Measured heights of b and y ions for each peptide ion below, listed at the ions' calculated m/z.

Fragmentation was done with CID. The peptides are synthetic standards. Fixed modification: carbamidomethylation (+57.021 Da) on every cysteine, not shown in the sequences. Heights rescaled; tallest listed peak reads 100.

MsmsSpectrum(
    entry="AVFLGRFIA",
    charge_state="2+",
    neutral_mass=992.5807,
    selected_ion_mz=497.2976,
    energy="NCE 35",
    peak_list=[(171.1128, 4, "b2"), (203.1390, 1, "y2"), (318.1812, 12, "b3"), (350.2074, 2, "y3"), (396.2318, 5, "b7^2+"), (412.2449, 51, "y7^2+"), (431.2653, 18, "b4"), (452.7738, 100, "b8^2+"), (461.7791, 2, "y8^2+"), (488.2867, 6, "b5"), (506.3085, 2, "y4"), (563.3300, 38, "y5"), (644.3879, 4, "b6"), (676.4141, 13, "y6"), (791.4563, 14, "b7"), (823.4825, 22, "y7"), (904.5403, 4, "b8")]
)

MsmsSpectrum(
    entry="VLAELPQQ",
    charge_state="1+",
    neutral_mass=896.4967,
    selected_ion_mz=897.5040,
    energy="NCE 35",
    peak_list=[(372.1878, 100, "y3"), (413.2395, 2, "b4"), (485.2718, 10, "y4"), (526.3235, 8, "b5"), (614.3144, 5, "y5"), (623.3763, 3, "b6"), (685.3515, 6, "y6"), (751.4349, 16, "b7"), (798.4356, 3, "y7")]
)

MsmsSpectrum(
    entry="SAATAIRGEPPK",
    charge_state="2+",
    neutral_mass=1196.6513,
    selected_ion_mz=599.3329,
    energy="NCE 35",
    peak_list=[(244.1656, 10, "y2"), (331.1612, 1, "b4"), (341.2183, 55, "y3"), (342.1954, 7, "y6^2+"), (402.1983, 1, "b5"), (477.7538, 2, "b10^2+"), (484.7798, 6, "y9^2+"), (520.2984, 9, "y10^2+"), (526.2802, 5, "b11^2+"), (527.2824, 5, "y5"), (555.8170, 3, "y11^2+"), (671.3835, 5, "b7"), (683.3835, 4, "y6"), (728.4050, 2, "b8"), (796.4676, 7, "y7"), (857.4476, 100, "b9"), (867.5047, 6, "y8"), (954.5003, 7, "b10"), (968.5524, 3, "y9"), (1039.5895, 2, "y10")]
)

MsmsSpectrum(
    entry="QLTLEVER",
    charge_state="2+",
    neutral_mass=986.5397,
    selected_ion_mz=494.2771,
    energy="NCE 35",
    peak_list=[(175.1190, 7, "y1"), (242.1499, 13, "b2"), (304.1616, 40, "y2"), (373.7058, 20, "y6^2+"), (403.2299, 73, "y3"), (532.2725, 100, "y4"), (645.3566, 27, "y5"), (746.4043, 47, "y6")]
)

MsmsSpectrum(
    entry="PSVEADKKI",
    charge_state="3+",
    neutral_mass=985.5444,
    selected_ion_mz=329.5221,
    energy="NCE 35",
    peak_list=[(132.1019, 4, "y1"), (185.0921, 10, "b2"), (194.6496, 20, "y3^2+"), (252.1630, 57, "y4^2+"), (260.1969, 4, "y2"), (284.1605, 14, "b3"), (287.6816, 66, "y5^2+"), (352.2029, 5, "y6^2+"), (364.1847, 2, "b7^2+"), (388.2918, 20, "y3"), (401.7371, 23, "y7^2+"), (413.2031, 24, "b4"), (428.2322, 20, "b8^2+"), (445.2531, 100, "y8^2+"), (484.2402, 4, "b5"), (503.3188, 5, "y4"), (574.3559, 6, "y5"), (599.2672, 14, "b6"), (703.3985, 1, "y6")]
)

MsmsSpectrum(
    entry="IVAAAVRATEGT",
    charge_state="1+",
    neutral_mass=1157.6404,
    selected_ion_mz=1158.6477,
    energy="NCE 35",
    peak_list=[(355.2340, 1, "b4"), (426.2711, 5, "b5"), (525.3395, 4, "b6"), (634.3155, 2, "y6"), (681.4406, 16, "b7"), (733.3839, 2, "y7"), (752.4777, 3, "b8"), (804.4210, 4, "y8"), (853.5254, 5, "b9"), (875.4581, 3, "y9"), (946.4952, 3, "y10"), (982.5680, 100, "b10"), (1039.5895, 23, "b11")]
)